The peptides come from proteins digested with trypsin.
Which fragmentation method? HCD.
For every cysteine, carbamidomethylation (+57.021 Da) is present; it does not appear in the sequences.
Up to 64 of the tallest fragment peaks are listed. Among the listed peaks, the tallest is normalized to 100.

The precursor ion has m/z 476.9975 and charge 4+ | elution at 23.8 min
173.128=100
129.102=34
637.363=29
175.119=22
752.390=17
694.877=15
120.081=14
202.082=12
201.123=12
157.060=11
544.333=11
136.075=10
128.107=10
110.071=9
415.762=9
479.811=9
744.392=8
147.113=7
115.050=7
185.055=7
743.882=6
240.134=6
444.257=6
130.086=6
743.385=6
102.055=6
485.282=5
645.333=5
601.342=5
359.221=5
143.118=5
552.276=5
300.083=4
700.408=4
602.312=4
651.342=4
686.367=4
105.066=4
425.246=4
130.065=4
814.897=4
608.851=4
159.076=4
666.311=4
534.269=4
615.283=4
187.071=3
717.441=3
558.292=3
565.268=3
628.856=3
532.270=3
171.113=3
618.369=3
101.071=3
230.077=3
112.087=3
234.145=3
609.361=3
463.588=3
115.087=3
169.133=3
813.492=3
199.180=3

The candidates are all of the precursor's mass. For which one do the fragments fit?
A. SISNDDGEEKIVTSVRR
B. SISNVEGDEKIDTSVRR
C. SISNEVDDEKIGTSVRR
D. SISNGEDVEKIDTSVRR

A, namely SISNDDGEEKIVTSVRR. Matching b and y ions: 14 for A, 4 for B, 4 for C and 4 for D.

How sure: almost certain, 99%
Annotated peaks:
  175.119 y1
  618.369 y5
  717.441 y6
  359.221 y6^2
  415.762 y7^2
  479.811 y8^2
  544.333 y9^2
  608.851 y10^2
  637.363 y11^2
  425.246 y11^3
  694.877 y12^2
  463.588 y12^3
  752.390 y13^2
  201.123 b2
  601.342 y5-NH3
  700.408 y6-NH3
  813.492 y7-NH3
  628.856 y11-NH3^2
  686.367 y12-NH3^2
  743.385 y13-H2O^2
  743.882 y13-NH3^2
  173.128 a2
  159.076 int GE-CO
  187.071 int GE
  202.082 int SN
  230.077 int ND
  444.257 int TSVR
  102.055 imm. E
  112.087 imm. R-NH3